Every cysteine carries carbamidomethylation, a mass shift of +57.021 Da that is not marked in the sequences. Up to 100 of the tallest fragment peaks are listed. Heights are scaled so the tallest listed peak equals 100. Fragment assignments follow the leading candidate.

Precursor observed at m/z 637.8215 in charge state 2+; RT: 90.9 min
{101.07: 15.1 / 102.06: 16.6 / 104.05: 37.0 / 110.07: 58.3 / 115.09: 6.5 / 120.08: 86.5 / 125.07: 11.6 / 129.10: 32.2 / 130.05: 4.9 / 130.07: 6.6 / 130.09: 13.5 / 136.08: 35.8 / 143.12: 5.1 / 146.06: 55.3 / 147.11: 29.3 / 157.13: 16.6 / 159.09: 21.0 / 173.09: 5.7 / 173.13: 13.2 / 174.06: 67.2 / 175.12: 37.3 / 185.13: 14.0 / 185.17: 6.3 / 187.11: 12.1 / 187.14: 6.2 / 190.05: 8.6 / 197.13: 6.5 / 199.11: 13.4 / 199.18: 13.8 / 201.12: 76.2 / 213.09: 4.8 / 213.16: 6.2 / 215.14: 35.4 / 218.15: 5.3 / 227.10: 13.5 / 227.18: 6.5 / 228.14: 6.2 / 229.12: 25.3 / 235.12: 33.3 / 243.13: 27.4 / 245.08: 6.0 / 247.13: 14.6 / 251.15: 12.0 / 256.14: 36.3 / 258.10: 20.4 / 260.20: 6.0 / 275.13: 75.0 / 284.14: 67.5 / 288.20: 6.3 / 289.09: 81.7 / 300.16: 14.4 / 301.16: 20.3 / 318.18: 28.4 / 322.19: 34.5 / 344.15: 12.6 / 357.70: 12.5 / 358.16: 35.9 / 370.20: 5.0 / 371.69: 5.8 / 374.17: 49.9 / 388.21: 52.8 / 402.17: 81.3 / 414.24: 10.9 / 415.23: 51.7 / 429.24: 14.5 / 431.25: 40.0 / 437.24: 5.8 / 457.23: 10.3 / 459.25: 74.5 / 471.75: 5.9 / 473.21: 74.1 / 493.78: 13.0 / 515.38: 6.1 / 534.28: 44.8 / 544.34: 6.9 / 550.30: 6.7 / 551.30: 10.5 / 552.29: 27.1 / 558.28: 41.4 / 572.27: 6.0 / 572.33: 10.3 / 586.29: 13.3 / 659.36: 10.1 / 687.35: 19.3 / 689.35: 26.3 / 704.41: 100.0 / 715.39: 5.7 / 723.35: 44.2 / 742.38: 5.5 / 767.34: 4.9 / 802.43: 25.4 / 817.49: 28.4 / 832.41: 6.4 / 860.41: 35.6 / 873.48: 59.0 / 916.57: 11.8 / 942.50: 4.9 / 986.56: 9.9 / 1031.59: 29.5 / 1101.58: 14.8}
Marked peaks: {"y2": 318.18, "y3": 415.23, "y4": 552.29, "y5": 689.35, "y6": 802.43, "y7": 873.48, "y7²⁺": 437.24, "y8": 986.56, "y8²⁺": 493.78, "y9": 1101.58, "y9²⁺": 551.30, "b1": 174.06, "b2": 289.09, "b3": 402.17, "b4": 473.21, "b5": 586.29, "b6": 723.35, "b7": 860.41, "b9²⁺": 572.27, "y4-H2O": 534.28, "a1": 146.06, "a3": 374.17, "a7": 832.41, "int. DIA": 300.16, "int. AIH": 322.19, "int. IHH": 388.21, "int. AIHH": 459.25, "immonium M": 104.05, "immonium H": 110.07, "immonium W": 159.09}
Potential peptides:
  [Acetyl]-MDIAIHHPWI, almost certain
Modified residues: acetylation on the N-terminus
Monoisotopic mass: 1273.6278 Da
Mass error: +0.5 ppm
Matched intensity: 45%
Bonds covered: 9 of 9
Source protein: Alpha-crystallin B chain (CRYAB, P02511)
Protein positions: 1-10
Precursor neutral mass: 1273.628 Da

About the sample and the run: Biological source: Homo sapiens. Recorded for this sample: material: kidney tissue; method: LC-MS/MS, Q Exactive HF. Fragmented by HCD.